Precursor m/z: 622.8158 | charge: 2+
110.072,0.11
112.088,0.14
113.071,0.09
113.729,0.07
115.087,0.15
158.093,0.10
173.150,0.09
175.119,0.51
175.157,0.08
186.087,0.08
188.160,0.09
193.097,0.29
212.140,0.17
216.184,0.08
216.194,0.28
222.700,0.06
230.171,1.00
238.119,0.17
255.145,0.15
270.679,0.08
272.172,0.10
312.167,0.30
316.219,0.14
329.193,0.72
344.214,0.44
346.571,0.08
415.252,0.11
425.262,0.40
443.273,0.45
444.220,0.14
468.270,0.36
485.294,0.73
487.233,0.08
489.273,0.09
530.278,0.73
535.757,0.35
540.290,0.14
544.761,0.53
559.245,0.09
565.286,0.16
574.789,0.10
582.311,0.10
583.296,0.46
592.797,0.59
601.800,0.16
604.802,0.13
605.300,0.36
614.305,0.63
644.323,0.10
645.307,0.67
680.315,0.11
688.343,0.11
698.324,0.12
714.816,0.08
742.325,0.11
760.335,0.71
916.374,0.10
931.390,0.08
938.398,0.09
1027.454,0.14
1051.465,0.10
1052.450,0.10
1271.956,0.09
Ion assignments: 175.119 -> y1 +R | 272.172 -> y2 +P | 329.193 -> y3 +G | 485.294 -> y4 +R | 344.214 -> b1 +(tmt)-N | 415.252 -> b2 +A | 530.278 -> b3 +D | 645.307 -> b4 +D | 760.335 -> b5 +D | 487.233 -> b7^2 +RG | 535.757 -> b8^2 +P | 158.093 -> y1-17 | 255.145 -> y2-17 | 312.167 -> y3-17 | 468.270 -> y4-17 | 582.311 -> y5-18 | 583.296 -> y5-17 | 698.324 -> y6-17 | 742.325 -> b5-18 | 316.219 -> a1 | 614.305 -> p-17^2 | 112.088 -> immonium R-17 | 230.171 -> intact tag
Best match: (tmt)-NADDDRGPR
ID confidence: almost certain
Alternatives: n/a
Chemical formula: C46[13C]4H82N17[15N]O19
Theoretical neutral mass: 1243.6108 Da
Precursor mass error: +5.0 ppm
Cleavages seen: 8 of 8
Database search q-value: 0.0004
Protein match: Eukaryotic translation initiation factor 3 subunit A (Eif3a, P23116)
Residues: 1062-1070
Observed mass: 1243.617 Da

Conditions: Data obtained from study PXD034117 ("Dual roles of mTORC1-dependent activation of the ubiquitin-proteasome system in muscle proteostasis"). The material is from Mus musculus. Sample details: material: skeletal muscle. The peptides result from digestion with trypsin. The mass spectrometer used for acquisition was Q Exactive HF.